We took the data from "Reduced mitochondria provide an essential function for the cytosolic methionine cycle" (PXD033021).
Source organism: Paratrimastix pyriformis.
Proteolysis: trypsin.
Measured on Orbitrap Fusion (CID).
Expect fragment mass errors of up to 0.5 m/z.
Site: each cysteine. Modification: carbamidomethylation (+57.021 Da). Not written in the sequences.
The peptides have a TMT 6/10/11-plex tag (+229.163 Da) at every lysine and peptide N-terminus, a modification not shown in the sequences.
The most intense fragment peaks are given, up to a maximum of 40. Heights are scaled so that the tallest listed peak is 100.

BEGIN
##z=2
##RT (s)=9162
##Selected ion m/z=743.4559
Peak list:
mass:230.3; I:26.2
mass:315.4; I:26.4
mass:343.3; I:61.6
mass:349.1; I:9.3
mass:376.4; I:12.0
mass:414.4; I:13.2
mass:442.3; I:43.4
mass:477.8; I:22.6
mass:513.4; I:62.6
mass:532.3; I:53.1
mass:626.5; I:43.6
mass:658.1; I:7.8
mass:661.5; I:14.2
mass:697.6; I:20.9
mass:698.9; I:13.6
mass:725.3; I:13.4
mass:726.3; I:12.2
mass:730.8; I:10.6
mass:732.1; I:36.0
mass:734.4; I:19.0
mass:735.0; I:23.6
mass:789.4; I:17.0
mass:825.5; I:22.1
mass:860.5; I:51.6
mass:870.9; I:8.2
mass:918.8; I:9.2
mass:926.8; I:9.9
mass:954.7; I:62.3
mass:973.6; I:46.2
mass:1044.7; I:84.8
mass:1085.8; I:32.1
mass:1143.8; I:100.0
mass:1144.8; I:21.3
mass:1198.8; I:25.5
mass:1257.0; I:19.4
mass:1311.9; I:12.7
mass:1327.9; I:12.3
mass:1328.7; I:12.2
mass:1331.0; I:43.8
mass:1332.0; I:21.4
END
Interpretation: LVALAQEMLLR (prob. 0.99)
Molecular formula: C64[13C]4H121N16[15N]O17S; Monoisotopic mass: 1484.8952 Da; Bonds covered: 10 of 10; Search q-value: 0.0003; From protein: Cell envelope integrity protein TolA (PAPYR_3862, A0ABQ8US02); Species: Paratrimastix pyriformis; Residues whose order the peaks leave open: none
Assigned peaks: 315.4 [a1], 343.3 [b1], 414.4 [a2], 442.3 [b2], 513.4 [b3], 532.3 [y4], 626.5 [b4], 661.5 [y5], 697.6 [b5], 734.4 [precursor-H2O 2+], 789.4 [y6], 825.5 [b6], 860.5 [y7], 954.7 [b7], 973.6 [y8], 1044.7 [y9], 1085.8 [b8], 1143.8 [y10], 1144.8 [y10 M+1], 1198.8 [b9], 1311.9 [b10]